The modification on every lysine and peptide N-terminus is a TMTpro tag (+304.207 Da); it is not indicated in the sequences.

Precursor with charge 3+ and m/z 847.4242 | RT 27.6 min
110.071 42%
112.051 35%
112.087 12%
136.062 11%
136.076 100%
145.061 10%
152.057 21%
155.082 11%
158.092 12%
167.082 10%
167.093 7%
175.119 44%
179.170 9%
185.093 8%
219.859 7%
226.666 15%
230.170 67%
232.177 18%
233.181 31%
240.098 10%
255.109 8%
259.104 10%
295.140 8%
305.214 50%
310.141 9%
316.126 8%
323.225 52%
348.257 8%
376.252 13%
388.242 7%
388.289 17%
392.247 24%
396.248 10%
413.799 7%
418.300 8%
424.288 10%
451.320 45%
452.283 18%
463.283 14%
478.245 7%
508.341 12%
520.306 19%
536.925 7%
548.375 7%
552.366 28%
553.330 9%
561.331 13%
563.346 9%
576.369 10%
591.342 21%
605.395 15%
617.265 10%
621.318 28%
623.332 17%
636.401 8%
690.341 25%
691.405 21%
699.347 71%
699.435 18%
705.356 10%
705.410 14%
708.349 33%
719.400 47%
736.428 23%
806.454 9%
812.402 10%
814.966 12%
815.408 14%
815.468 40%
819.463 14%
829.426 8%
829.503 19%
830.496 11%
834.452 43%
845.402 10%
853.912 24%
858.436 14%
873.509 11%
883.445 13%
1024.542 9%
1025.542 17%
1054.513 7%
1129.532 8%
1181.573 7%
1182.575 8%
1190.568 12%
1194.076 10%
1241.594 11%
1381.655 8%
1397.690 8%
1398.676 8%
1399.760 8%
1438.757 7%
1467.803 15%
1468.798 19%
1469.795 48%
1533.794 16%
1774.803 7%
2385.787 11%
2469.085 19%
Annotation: 175.119 y(1) +R | 388.242 y(3) +GR | 829.426 y(8) | 1397.690 y(15) | 699.347 y(15)++ | 853.912 y(18)++ +PPD | 376.252 b(1) +A | 463.283 b(2) +S | 576.369 b(3) +L | 705.410 b(4) +E | 834.452 b(5) +E | 158.092 y(1)-NH3 | 812.402 y(8)-NH3 | 883.445 y(9)-NH3 | 690.341 y(15)-H2O++ | 845.402 y(18)-NH3++ | 348.257 a(1) | 548.375 a(3) | 806.454 a(5) | 112.087 imm. R-NH3 | 305.214 whole tag
Sequence: ASLEEPPDGPSAGQATGPGEGRR
Assignment confidence: high
PTMs: only the fixed ones
Chemical formula: C99[13C]7H171N31[15N]2O39
Calculated mass: 2539.2587 Da
Explained intensity: 23%
Cleavages seen: 9 of 22
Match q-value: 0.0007
Protein: Phosphatidylserine synthase 2 (PTDSS2, Q9BVG9)
Location: 23-45
Taxon: Homo sapiens

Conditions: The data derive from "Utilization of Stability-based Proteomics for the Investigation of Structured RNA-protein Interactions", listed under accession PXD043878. In terms of species, the sample is from Homo sapiens. Experimental condition: strain: LNCaP; material: nuclear lysate. Protein cleavage by trypsin. Run on Orbitrap Exploris 480, fragmented with HCD.